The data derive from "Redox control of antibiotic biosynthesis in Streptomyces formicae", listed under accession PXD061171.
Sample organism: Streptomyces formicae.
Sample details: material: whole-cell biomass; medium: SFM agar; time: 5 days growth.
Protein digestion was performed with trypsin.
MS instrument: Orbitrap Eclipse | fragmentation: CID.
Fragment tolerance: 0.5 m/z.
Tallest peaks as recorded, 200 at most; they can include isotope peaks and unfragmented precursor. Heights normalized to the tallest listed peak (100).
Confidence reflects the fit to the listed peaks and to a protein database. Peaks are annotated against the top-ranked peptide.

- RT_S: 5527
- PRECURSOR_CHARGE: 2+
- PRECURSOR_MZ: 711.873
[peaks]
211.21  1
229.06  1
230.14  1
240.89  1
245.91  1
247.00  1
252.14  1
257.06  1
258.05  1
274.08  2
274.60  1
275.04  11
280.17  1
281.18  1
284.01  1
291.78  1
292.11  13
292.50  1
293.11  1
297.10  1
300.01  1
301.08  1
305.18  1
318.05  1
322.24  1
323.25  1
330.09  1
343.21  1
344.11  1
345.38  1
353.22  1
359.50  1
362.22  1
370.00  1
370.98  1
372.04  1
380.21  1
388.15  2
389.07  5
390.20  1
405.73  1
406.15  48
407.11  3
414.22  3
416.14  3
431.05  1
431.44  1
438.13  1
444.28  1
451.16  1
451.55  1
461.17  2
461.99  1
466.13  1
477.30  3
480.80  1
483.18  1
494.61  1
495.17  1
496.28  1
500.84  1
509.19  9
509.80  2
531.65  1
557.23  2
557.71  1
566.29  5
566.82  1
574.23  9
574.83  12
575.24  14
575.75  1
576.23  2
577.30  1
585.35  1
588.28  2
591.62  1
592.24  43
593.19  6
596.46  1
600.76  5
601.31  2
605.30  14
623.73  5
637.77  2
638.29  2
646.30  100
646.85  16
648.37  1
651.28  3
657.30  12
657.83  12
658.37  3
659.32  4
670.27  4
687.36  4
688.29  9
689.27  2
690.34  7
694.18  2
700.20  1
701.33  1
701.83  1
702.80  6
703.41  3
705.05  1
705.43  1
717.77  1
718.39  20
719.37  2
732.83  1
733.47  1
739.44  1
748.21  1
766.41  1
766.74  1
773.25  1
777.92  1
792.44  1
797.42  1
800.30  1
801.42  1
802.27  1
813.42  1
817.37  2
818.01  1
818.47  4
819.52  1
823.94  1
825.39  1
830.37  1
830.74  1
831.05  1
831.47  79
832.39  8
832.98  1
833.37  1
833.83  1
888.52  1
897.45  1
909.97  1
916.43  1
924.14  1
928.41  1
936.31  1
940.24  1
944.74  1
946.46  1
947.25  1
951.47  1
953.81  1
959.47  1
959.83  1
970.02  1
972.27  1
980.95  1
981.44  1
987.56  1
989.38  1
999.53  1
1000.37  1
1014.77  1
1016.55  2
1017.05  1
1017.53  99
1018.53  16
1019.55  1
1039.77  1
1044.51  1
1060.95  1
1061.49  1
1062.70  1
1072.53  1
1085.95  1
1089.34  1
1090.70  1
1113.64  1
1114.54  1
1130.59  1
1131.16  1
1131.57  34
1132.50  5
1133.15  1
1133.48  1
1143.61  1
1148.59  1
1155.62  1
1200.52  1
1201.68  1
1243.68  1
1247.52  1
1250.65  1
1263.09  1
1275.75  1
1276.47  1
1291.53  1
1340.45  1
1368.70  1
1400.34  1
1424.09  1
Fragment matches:
274.08	y(2)-18
275.04	y(2)-17
292.11	y(2)
388.15	y(3)-18
389.07	y(3)-17
390.20	y(3)-17+i
406.15	y(3)
407.11	y(3)+i
477.30	b(2)
574.23	y(4)-18
575.24	y(4)-17
588.28	b(3)-17
592.24	y(4)
593.19	y(4)+i
605.30	b(3)
687.36	y(5)-18
688.29	y(5)-17
689.27	y(5)-17+i
690.34	a(4)
702.80	precursor-18^2
718.39	b(4)
719.37	b(4)+i
818.47	y(6)
819.52	y(6)+i
831.47	b(5)
832.39	b(5)+i
1017.53	b(6)
1018.53	b(6)+i
1131.57	b(7)
1132.50	b(7)+i
Likeliest peptide: [+304.2071]-GDQILWNC[+57.0215]L (secure)
PTMs: a TMTpro tag on the N-terminus and carbamidomethylation on C8 | Backbone bonds with an ion: 6 of 8 | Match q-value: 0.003 | Protein match: Uncharacterized protein (KY5_6404c, A0A291QIL1) | Residues: 62-70 | Species: Streptomyces formicae | Measured neutral mass: 1421.731 Da | Cleavage: one end was not made by the enzyme